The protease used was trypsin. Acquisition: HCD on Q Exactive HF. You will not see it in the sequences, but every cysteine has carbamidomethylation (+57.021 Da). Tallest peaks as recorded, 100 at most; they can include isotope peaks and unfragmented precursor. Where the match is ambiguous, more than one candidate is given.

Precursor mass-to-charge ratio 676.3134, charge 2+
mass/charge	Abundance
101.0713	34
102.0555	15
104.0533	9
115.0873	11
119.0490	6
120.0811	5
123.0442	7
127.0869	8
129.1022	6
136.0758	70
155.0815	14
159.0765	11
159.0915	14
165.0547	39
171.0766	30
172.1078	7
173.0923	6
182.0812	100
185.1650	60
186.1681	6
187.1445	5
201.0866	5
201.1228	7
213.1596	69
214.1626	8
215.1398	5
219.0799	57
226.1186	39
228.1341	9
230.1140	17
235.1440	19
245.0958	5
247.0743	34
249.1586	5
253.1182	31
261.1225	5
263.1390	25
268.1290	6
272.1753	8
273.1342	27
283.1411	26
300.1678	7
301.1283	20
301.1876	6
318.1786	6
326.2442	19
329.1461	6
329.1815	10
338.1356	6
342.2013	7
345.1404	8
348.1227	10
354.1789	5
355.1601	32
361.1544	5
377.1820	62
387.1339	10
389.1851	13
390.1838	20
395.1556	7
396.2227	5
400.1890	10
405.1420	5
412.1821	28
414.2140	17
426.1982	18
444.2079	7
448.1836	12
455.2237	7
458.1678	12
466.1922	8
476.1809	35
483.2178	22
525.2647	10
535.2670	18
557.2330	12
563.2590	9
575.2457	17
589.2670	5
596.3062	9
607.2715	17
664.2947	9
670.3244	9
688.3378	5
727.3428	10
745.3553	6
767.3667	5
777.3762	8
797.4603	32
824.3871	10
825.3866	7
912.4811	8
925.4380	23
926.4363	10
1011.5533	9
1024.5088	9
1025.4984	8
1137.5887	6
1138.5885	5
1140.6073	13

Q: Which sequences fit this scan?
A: DMTGAVLGPQEAY [99%]

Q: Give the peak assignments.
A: 101.0713: imm Q | 102.0555: imm E | 104.0533: imm M | 136.0758: imm Y | 182.0812: y1 | 219.0799: a2 | 228.1341: GAV internal | 230.1140: TGA internal | 247.0743: b2 | 253.1182: y2 | 283.1411: GPQ internal | 329.1461: QEA internal | 329.1815: TGAV internal | 348.1227: b3 | 355.1601: PQE internal | 361.1544: MTGA internal | 387.1339: b4-H2O | 396.2227: LGPQ internal | 405.1420: b4 | 412.1821: GPQE internal | 426.1982: PQEA internal | 448.1836: a5 | 458.1678: b5-H2O | 476.1809: b5 | 557.2330: b6-H2O | 575.2457: b6 | 589.2670: y5-H2O | 607.2715: y5 | 664.2947: y6 | 670.3244: b7-H2O | 688.3378: b7 | 727.3428: b8-H2O | 745.3553: b8 | 777.3762: y7

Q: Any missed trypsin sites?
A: It has none.

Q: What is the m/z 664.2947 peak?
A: Identity of m/z 664.2947: y6 - the last 6 residues (GPQEAY), charge 1+.

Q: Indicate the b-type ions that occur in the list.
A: b2, b3, b4, b5, b6, b7 and b8.

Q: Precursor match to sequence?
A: Computed m/z 676.3136, giving -0.2 ppm error.